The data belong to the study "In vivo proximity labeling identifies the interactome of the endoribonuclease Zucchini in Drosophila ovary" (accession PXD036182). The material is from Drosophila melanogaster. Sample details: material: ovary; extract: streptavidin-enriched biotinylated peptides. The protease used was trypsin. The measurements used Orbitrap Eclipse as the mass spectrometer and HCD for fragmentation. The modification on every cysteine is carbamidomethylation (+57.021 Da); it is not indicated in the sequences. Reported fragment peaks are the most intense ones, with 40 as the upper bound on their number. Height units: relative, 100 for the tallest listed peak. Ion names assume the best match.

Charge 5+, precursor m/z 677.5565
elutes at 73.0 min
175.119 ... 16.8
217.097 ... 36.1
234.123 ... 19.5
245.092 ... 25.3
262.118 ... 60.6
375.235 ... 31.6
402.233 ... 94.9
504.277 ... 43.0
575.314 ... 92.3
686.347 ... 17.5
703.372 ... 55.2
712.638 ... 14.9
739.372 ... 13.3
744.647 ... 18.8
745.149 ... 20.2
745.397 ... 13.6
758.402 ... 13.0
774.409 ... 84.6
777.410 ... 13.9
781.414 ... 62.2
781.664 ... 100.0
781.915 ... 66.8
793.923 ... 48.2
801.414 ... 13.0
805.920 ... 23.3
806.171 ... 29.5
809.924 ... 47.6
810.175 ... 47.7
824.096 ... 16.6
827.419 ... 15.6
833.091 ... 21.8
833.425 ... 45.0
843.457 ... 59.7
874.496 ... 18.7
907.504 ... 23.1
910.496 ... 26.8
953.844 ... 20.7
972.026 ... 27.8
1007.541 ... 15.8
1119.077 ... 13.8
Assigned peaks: y5 575.314 | y7 774.409 | b2 262.118 | y16^2 843.457 | y6 703.372 | y15^2 793.923 | b22^3 isotope 833.425 | y4 504.277 | y3 375.235 | y18^2 972.026 | b2-NH3 245.092 | y17^2 907.504 | b22^3 833.091 | a2 234.123 | y6-NH3 686.347 | y1 175.119 | y19^2 1007.541 | y14^2 758.402
Ranked matches:
1. FNFETGRIELYAEKVAARGLCAIAQAESLR - 90%
Modifications: only the fixed ones | Formula: C149H239N43O45S | Theoretical neutral mass: 3382.7456 Da | Precursor error: +0.2 ppm | Matched intensity: 49% | Backbone bonds with an ion: 14 of 29 | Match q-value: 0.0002 | Order not shown by the fragments: F1-N2, F3-Y11, A17-A22, S28-L29